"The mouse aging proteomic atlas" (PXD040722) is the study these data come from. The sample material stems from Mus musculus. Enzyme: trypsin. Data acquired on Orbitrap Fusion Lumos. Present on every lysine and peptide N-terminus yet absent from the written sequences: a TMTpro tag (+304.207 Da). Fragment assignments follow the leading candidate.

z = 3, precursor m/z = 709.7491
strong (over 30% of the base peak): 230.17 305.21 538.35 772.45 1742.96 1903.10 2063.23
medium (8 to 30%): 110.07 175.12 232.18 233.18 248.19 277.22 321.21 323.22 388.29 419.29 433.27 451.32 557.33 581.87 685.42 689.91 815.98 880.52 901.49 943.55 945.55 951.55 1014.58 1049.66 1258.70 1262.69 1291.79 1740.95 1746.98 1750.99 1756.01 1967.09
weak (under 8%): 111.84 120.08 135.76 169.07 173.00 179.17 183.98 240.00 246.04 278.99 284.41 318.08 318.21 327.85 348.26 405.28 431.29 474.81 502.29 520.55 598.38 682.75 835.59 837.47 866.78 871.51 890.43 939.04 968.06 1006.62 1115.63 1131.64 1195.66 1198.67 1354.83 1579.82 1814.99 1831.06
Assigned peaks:
120.08 immonium F
305.21 cleaved tag
405.28 a1
433.27 b1
451.32 y1
538.35 y2
557.33 b4^2
685.42 y3
772.45 y4
901.49 y5
1014.58 y6
1049.66 b4-CH4SO
1115.63 y7
1198.67 y8-CH4SO
1291.79 b6-CH4SO
Top hit: QKM[Oxidation]TLESFSK
Probability: 99%
Chemical formula: C76[13C]21H162N16[15N]6O27S
Matched intensity: 27%
Bonds covered: 8 of 9
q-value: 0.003
Protein match: Glutathione S-transferase omega-1 (Gsto1, O09131)
Protein positions: 113-122
Measured neutral mass: 2126.225 Da